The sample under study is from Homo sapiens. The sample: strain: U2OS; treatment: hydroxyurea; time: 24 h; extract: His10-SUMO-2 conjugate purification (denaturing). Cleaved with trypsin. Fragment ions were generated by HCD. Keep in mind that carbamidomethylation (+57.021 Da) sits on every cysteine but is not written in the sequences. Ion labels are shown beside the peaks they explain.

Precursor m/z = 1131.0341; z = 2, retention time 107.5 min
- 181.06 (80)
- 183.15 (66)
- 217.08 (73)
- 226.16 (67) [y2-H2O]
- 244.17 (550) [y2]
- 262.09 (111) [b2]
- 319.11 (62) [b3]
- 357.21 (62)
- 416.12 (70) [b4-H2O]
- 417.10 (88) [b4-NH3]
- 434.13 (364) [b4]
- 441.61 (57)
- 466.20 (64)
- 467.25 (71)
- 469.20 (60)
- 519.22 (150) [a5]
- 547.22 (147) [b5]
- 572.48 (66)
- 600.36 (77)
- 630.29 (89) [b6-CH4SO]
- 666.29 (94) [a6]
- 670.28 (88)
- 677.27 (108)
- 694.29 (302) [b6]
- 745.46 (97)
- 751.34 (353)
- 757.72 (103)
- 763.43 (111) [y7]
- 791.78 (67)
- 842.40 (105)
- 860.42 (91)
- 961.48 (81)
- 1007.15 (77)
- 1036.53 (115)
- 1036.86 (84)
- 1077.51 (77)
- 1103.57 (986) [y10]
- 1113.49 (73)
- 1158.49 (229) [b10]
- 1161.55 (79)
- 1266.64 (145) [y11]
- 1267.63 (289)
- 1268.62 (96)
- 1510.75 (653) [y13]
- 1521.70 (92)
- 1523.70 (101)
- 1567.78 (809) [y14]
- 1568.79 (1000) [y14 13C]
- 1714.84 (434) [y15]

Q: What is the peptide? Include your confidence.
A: NM(+15.99)GDLFGPFYPQDYAATLPK - 99%

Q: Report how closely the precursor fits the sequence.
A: The error is +1.1 ppm relative to the theoretical m/z of 1131.0328.

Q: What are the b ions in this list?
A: b2, b3, b4, b5, b6 and b10.

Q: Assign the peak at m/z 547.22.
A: The peak at m/z 547.22 is b5: the first 5 residues (NMGDL), charge 1+.